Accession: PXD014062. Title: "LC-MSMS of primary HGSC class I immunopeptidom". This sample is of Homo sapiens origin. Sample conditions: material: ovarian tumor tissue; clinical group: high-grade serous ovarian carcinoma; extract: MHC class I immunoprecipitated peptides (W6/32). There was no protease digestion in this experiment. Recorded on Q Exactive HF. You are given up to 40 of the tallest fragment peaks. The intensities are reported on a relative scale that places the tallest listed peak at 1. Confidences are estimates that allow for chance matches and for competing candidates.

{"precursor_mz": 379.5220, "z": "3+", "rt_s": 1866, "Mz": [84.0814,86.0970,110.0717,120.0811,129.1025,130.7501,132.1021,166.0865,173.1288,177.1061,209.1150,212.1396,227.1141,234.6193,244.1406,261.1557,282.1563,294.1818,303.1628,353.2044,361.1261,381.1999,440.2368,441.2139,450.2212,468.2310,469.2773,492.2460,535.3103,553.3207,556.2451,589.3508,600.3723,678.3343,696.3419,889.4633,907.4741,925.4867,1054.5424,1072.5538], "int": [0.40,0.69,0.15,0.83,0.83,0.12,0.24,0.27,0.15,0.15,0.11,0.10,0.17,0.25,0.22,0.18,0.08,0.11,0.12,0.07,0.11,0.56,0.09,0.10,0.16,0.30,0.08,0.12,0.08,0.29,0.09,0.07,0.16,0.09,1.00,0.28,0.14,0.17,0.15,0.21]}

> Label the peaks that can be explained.
166.0865 y1, 294.1818 y2, 441.2139 y3, 556.2451 y4, 244.1406 b2, 381.1999 b3, 468.2310 b4, 234.6193 b4^2, 696.3419 b6, 492.2460 y4-64, 227.1141 b2-17, 450.2212 b4-18, 282.1563 b5-18^2, 678.3343 b6-18, 907.4741 b8-64, 353.2044 a3, 440.2368 a4, 84.0814 imm K-17, 86.0970 imm L/I, 110.0717 imm H, 120.0811 imm F

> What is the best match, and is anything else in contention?
SRHSLDM[Oxidation]KF, confident, 99%

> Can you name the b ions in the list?
b2, b3, b4 and b6.

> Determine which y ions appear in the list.
y1, y2, y3 and y4.

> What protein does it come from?
Hypoxia-inducible factor 1-alpha (HIF1A, Q16665), residues 244 to 252 (not unique: other genes encoding it, 1).

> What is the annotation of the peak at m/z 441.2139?
That's y3 at m/z 441.2139, in other words the last 3 residues (MKF), charge 1+.